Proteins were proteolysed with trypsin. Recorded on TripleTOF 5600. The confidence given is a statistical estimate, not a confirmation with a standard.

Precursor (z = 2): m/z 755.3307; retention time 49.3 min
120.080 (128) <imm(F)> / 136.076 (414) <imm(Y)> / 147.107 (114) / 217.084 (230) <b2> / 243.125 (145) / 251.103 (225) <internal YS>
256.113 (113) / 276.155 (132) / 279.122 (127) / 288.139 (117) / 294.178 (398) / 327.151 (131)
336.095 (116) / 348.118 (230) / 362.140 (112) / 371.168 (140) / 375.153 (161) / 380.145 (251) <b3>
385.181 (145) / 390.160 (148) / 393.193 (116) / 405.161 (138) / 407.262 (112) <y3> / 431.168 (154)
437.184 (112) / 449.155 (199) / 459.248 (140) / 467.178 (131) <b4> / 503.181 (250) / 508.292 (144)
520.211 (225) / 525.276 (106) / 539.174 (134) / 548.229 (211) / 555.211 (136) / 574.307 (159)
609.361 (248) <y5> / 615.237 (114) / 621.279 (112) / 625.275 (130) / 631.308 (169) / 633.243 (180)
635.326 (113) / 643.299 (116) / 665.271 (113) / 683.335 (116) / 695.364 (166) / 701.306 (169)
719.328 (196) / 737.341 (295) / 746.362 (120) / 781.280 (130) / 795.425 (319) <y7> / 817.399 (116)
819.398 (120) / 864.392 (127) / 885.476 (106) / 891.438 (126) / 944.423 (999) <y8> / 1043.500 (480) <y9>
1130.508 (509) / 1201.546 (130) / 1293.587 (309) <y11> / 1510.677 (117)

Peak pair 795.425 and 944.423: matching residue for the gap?
The separation is 148.998, consistent with cysteine (C) with methylthio (MMTS) blocking at residue mass 148.997.

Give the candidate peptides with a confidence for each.
TDYSVC(+45.99)GETTIFK, probability 0.99

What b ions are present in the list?
b2, b3 and b4.

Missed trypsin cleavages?
No missed sites.

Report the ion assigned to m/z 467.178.
m/z 467.178 = b4; the first 4 residues (TDYS), charge 1+.